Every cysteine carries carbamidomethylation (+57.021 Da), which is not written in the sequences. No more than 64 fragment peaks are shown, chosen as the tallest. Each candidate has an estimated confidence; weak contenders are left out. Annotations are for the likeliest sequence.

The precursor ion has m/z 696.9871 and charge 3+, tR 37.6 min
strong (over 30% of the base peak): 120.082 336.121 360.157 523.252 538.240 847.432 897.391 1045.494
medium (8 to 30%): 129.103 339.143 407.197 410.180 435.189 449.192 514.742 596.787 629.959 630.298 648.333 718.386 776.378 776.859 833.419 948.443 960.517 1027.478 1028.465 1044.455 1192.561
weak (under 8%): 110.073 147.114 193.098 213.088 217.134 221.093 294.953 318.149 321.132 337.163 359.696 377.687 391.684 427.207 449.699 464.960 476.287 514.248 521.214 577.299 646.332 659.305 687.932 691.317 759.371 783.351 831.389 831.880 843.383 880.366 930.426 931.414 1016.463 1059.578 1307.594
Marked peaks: 147.11 (y1 +K), 476.29 (y4 +NSK), 718.39 (y6 +NQ), 359.70 (y6²⁺), 833.42 (y7 +D), 948.44 (y8 +D), 1045.49 (y9 +P), 523.25 (y9²⁺), 1192.56 (y10 +F), 596.79 (y10²⁺), 1307.59 (y11 +D), 629.96 (y16³⁺), 339.14 (b3 +NSH), 410.18 (b4 +A), 538.24 (b5 +Q), 318.15 (b6²⁺ +P), 391.68 (b7²⁺ +F), 897.39 (b8 +D), 449.19 (b8²⁺), 1044.46 (b9 +F), 129.10 (y1-H2O), 930.43 (y8-H2O), 931.41 (y8-NH3), 1027.48 (y9-H2O), 1028.47 (y9-NH3), 514.25 (y9-H2O²⁺), 514.74 (y9-NH3²⁺), 831.39 (y14-H2O²⁺), 831.88 (y14-NH3²⁺), 321.13 (b3-H2O), 521.21 (b5-NH3), 880.37 (b8-NH3), 1016.46 (a9), 691.32 (prec-NH3³⁺), 213.09 (internal-PD), 337.16 (internal-HAQ), 360.16 (internal-PFD), 110.07 (immonium H), 120.08 (immonium F), 630.30 (y16³⁺ isotope)
Proposed peptide: NSHAQPFDFPDDNQNSKK
Estimated probability: 99%
Modified residues: none
Elemental formula: C89H129N27O32
Monoisotopic mass: 2087.9297 Da
Explained intensity: 73%
Bond coverage: 13 of 17
Protein: Gap junction alpha-1 protein (GJA1, P17302)
Precursor neutral mass: 2087.939 Da
Stretches of unproven order: N1-S2, N13-Q14, N15-K17

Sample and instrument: The sample under study is from Homo sapiens. Acquired with HCD fragmentation.